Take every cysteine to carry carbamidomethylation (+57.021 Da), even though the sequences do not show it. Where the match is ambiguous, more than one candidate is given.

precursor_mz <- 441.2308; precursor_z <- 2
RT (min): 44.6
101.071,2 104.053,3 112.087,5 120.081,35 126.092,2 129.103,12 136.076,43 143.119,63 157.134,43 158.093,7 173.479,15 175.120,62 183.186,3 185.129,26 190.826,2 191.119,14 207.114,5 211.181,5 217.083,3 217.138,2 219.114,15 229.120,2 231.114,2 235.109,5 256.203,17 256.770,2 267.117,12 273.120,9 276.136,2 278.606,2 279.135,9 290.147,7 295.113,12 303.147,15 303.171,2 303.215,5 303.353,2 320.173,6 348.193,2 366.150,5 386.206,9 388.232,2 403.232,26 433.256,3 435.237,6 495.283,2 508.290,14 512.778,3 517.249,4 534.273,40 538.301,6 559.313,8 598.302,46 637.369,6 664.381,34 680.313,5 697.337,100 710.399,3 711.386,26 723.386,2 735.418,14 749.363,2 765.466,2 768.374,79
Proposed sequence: IAYMLDR
Confidence: near certain
Theoretical neutral mass: 880.4477 Da
Precursor error: -0.7 ppm
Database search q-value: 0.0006
Protein match: Ferrous iron transport protein B (feoB, Q728N2)
Location: 388-394
Protein's organism: Nitratidesulfovibrio vulgaris
Measured neutral mass: 880.447 Da
Residues the ladder does not order: none
Peak labels:
101.071,2(unknown) 104.053,3(imm(M)) 112.087,5(imm(R-NH3)) 120.081,35(unknown) 126.092,2(unknown) 129.103,12(unknown) 136.076,43(imm(Y)) 143.119,63(unknown) 157.134,43(a2+) 158.093,7(y1-NH3+) 173.479,15(unknown) 175.120,62(y1+) 183.186,3(unknown) 185.129,26(b2+) 190.826,2(unknown) 191.119,14(unknown) 207.114,5(internal-AY-CO) 211.181,5(unknown) 217.083,3(unknown) 217.138,2(unknown) 219.114,15(unknown) 229.120,2(internal-LD) 231.114,2(unknown) 235.109,5(internal-AY) 256.203,17(unknown) 256.770,2(unknown) 267.117,12(internal-YM-CO) 273.120,9(y2-NH3+) 276.136,2(unknown) 278.606,2(unknown) 279.135,9(unknown) 290.147,7(y2+) 295.113,12(internal-YM) 303.147,15(unknown) 303.171,2(unknown) 303.215,5(unknown) 303.353,2(unknown) 320.173,6(unknown) 348.193,2(b3+) 366.150,5(internal-AYM) 386.206,9(y3-NH3+) 388.232,2(unknown) 403.232,26(y3+) 433.256,3(unknown) 435.237,6(unknown) 495.283,2(unknown) 508.290,14(unknown) 512.778,3(unknown) 517.249,4(y4-NH3+) 534.273,40(y4+) 538.301,6(unknown) 559.313,8(unknown) 598.302,46(unknown) 637.369,6(unknown) 664.381,34(unknown) 680.313,5(y5-NH3+) 697.337,100(y5+) 710.399,3(unknown) 711.386,26(unknown) 723.386,2(unknown) 735.418,14(unknown) 749.363,2(unknown) 765.466,2(unknown) 768.374,79(y6+)

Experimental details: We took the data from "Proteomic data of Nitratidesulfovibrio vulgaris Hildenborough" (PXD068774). The origin of the sample is Nitratidesulfovibrio vulgaris str. Hildenborough. Digestion enzyme: trypsin. Note that the data were acquired on Orbitrap Fusion with HCD fragmentation.